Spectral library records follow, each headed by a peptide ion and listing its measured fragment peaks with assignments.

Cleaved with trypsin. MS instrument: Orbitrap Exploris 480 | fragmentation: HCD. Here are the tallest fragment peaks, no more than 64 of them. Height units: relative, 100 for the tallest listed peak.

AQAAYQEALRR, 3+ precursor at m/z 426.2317
1. mz:101.071 ab:2 "imm(Q)"
2. mz:112.087 ab:2 "imm(R-NH3)"
3. mz:115.087 ab:2 "int. AA-CO"
4. mz:129.103 ab:1
5. mz:136.076 ab:12 "imm(Y)"
6. mz:143.082 ab:2 "int. AA"
7. mz:155.082 ab:3
8. mz:166.051 ab:5
9. mz:172.109 ab:2 "a2"
10. mz:175.120 ab:8 "y1"
11. mz:181.098 ab:1
12. mz:183.077 ab:14 "b2-NH3"
13. mz:185.166 ab:3
14. mz:200.104 ab:17 "b2"
15. mz:207.114 ab:2
16. mz:213.161 ab:3
17. mz:258.177 ab:2 "y4^2"
18. mz:271.140 ab:3 "b3"
19. mz:292.130 ab:2 "int. YQ"
20. mz:314.194 ab:1 "y2-NH3"
21. mz:322.697 ab:1 "y5^2"
22. mz:378.214 ab:2 "y6-NH3^2"
23. mz:386.726 ab:5 "y6^2"
24. mz:396.549 ab:8
25. mz:414.882 ab:6
26. mz:459.745 ab:2 "y7-NH3^2"
27. mz:468.259 ab:15 "y7^2"
28. mz:498.316 ab:3 "y4-NH3"
29. mz:503.777 ab:26 "y8^2"
30. mz:515.345 ab:2 "y4"
31. mz:530.785 ab:4 "y9-NH3^2"
32. mz:539.296 ab:100 "y9^2"
33. mz:594.813 ab:29 "y10-NH3^2"
34. mz:603.328 ab:6 "y10^2"
35. mz:627.360 ab:5 "y5-NH3"
36. mz:639.386 ab:3
37. mz:644.385 ab:1 "y5"
38. mz:738.399 ab:1
39. mz:755.420 ab:5 "y6-NH3"
40. mz:772.444 ab:2 "y6"
41. mz:903.472 ab:2
42. mz:918.490 ab:2 "y7-NH3"
43. mz:921.484 ab:2
Assignment confidence: 0.99

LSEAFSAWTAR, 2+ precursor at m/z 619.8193
1. mz:101.054 ab:3
2. mz:102.056 ab:18 "imm(E)"
3. mz:120.081 ab:13 "imm(F)"
4. mz:125.108 ab:3
5. mz:129.103 ab:7
6. mz:147.114 ab:3
7. mz:155.119 ab:5
8. mz:159.092 ab:4 "imm(W)"
9. mz:173.094 ab:4 "int. TA"
10. mz:173.130 ab:25 "a2"
11. mz:175.120 ab:11 "y1"
12. mz:183.079 ab:3 "int. EA-H2O"
13. mz:183.115 ab:18 "b2-H2O"
14. mz:186.125 ab:3
15. mz:189.089 ab:4 "int. SE-CO"
16. mz:191.120 ab:3 "int. AF-CO"
17. mz:199.073 ab:6 "int. SE-H2O"
18. mz:200.140 ab:15
19. mz:201.088 ab:6 "int. EA"
20. mz:201.124 ab:26 "b2"
21. mz:217.083 ab:12 "int. SE"
22. mz:219.114 ab:3 "int. AF"
23. mz:228.135 ab:4
24. mz:246.159 ab:6 "y2"
25. mz:270.111 ab:5 "int. SEA-H2O"
26. mz:288.120 ab:24 "int. SEA"
27. mz:312.157 ab:26 "b3-H2O"
28. mz:330.171 ab:15 "b3"
29. mz:347.206 ab:11 "y3"
30. mz:360.158 ab:6
31. mz:373.212 ab:3 "a4"
32. mz:383.196 ab:5 "b4-H2O"
33. mz:401.206 ab:13 "b4"
34. mz:417.178 ab:4
35. mz:435.190 ab:4 "int. SEAF"
36. mz:470.219 ab:3
37. mz:503.255 ab:3
38. mz:520.293 ab:4
39. mz:533.286 ab:30 "y4"
40. mz:541.260 ab:3
41. mz:584.665 ab:3
42. mz:584.989 ab:7
43. mz:585.324 ab:6
44. mz:590.666 ab:31
45. mz:590.999 ab:24
46. mz:591.332 ab:3
47. mz:599.668 ab:6
48. mz:600.007 ab:3
49. mz:604.325 ab:29 "y5"
50. mz:605.675 ab:7
51. mz:691.356 ab:100 "y6"
52. mz:691.512 ab:3
53. mz:701.344 ab:3
54. mz:783.406 ab:7
55. mz:820.419 ab:3 "y7-H2O"
56. mz:838.426 ab:92 "y7"
57. mz:909.464 ab:73 "y8"
58. mz:912.450 ab:3
59. mz:1011.529 ab:9
60. mz:1020.505 ab:6 "y9-H2O"
61. mz:1038.507 ab:49 "y9"
62. mz:1107.523 ab:4 "y10-H2O"
63. mz:1125.542 ab:41 "y10"
64. mz:1135.517 ab:4
Assignment confidence: 0.90

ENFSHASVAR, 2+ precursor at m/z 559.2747
1. mz:102.055 ab:2 "a1"
2. mz:110.072 ab:7 "imm(H)"
3. mz:120.082 ab:7 "imm(F)"
4. mz:129.103 ab:100
5. mz:131.082 ab:3
6. mz:147.113 ab:5
7. mz:175.120 ab:6 "y1"
8. mz:183.293 ab:3
9. mz:199.181 ab:5
10. mz:226.084 ab:7 "b2-H2O"
11. mz:242.187 ab:16
12. mz:244.094 ab:14 "b2"
13. mz:244.166 ab:6
14. mz:257.198 ab:5
15. mz:275.209 ab:22
16. mz:284.197 ab:4
17. mz:285.201 ab:8
18. mz:299.210 ab:5
19. mz:300.214 ab:5
20. mz:320.682 ab:9 "y6^2"
21. mz:364.200 ab:6 "y7^2"
22. mz:388.292 ab:4
23. mz:389.297 ab:8
24. mz:412.295 ab:9
25. mz:413.298 ab:15
26. mz:430.308 ab:3
27. mz:431.307 ab:18
28. mz:432.259 ab:11 "y4"
29. mz:436.243 ab:4
30. mz:437.735 ab:6 "y8^2"
31. mz:445.310 ab:3
32. mz:446.319 ab:9
33. mz:452.225 ab:5
34. mz:492.754 ab:20
35. mz:493.250 ab:6
36. mz:500.239 ab:6
37. mz:501.758 ab:4
38. mz:503.297 ab:17 "y5"
39. mz:509.736 ab:3
40. mz:541.274 ab:9
41. mz:541.394 ab:16
42. mz:541.766 ab:4
43. mz:545.278 ab:4
44. mz:550.269 ab:27 "p-H2O^2"
45. mz:551.260 ab:3
46. mz:568.982 ab:3
47. mz:587.651 ab:3
48. mz:640.363 ab:14 "y6"
49. mz:727.387 ab:17 "y7"
50. mz:743.381 ab:3
51. mz:775.351 ab:4
52. mz:874.448 ab:8 "y8"
53. mz:1000.488 ab:3
Assignment confidence: 0.99